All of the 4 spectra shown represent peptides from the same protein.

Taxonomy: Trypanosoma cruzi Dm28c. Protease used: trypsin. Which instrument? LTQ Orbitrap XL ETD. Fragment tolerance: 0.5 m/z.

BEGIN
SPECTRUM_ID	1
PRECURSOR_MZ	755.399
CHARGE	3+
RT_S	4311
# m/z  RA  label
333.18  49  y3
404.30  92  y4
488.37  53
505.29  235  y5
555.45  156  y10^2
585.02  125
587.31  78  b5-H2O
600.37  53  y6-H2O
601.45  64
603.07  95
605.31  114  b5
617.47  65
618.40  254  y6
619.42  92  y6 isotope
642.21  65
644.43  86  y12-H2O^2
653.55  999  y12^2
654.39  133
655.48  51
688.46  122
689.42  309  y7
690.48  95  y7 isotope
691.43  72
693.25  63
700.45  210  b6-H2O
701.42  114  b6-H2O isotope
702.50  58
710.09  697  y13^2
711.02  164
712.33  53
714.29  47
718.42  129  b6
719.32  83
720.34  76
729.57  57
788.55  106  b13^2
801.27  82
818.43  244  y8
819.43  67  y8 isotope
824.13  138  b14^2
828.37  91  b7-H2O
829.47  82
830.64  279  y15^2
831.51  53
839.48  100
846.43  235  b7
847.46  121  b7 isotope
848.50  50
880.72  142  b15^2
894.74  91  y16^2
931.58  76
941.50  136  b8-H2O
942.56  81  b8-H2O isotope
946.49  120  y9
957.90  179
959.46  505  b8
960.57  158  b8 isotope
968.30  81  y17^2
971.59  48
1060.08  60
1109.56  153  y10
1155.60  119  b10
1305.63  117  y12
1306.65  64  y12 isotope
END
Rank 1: ESLFQLQLPVYQEALTADAK
Confidence: 0.99
Other possibilities: none

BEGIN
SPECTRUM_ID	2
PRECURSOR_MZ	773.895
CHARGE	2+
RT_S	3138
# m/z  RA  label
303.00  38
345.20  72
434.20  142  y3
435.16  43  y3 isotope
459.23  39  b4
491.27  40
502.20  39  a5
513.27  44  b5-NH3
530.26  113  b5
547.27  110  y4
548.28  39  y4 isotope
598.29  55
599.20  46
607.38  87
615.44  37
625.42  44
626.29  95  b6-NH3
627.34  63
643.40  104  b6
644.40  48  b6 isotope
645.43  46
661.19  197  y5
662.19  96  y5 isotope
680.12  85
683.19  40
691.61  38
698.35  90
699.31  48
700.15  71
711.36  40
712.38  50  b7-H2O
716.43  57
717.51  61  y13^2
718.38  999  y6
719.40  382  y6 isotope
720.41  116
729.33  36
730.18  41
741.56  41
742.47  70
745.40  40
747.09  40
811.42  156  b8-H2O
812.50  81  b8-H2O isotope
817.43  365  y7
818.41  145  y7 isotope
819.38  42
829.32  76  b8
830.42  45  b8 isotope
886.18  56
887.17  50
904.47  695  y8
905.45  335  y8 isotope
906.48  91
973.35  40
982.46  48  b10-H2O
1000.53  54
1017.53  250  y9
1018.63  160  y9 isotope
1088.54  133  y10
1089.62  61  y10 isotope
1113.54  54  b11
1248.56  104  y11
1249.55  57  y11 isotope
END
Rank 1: IGQC(cam)ALSVGNLMQR
Confidence: 0.99
Other possibilities: none

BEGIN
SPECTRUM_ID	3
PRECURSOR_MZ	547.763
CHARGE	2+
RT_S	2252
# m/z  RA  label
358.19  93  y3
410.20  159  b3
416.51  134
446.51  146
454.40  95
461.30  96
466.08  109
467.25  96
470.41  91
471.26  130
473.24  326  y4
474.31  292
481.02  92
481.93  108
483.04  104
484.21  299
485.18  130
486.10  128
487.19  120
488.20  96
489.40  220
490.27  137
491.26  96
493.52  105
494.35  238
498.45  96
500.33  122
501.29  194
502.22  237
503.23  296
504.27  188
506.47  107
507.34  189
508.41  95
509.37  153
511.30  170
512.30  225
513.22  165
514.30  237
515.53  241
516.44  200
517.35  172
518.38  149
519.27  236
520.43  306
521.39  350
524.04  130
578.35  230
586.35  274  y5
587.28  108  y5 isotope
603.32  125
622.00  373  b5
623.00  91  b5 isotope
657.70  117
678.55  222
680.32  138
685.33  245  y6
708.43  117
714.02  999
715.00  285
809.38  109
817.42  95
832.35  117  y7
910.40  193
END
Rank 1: FDM(ox)VIDNPK
Confidence: 0.99
Other possibilities: none

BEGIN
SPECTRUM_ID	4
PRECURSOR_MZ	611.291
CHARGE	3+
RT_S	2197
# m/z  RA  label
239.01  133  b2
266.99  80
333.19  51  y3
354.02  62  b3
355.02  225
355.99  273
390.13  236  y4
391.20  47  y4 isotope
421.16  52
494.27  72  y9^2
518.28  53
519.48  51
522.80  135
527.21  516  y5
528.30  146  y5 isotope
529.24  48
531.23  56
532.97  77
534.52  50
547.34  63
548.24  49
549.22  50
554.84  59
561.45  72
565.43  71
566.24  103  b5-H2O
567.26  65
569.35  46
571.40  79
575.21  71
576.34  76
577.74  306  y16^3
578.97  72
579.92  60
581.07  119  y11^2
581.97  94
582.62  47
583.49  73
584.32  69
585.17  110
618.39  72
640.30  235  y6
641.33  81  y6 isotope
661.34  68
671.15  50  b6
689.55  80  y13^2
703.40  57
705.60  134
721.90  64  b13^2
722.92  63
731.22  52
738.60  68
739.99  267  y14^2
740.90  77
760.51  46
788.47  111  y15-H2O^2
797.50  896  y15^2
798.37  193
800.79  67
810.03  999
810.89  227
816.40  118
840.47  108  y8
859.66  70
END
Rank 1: THDTESSSFSLLHGSAR
Confidence: 0.99
Other possibilities: none

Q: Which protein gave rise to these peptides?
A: C2 domain-containing protein (TCDM_02909, V5BUV0).

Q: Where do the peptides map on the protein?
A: THDTESSSFSLLHGSAR (9-25), IGQCALSVGNLMQR (193-206), FDMVIDNPK (355-363), ESLFQLQLPVYQEALTADAK (574-593).

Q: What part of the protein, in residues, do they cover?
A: A total of 60 of 632 residues (9%).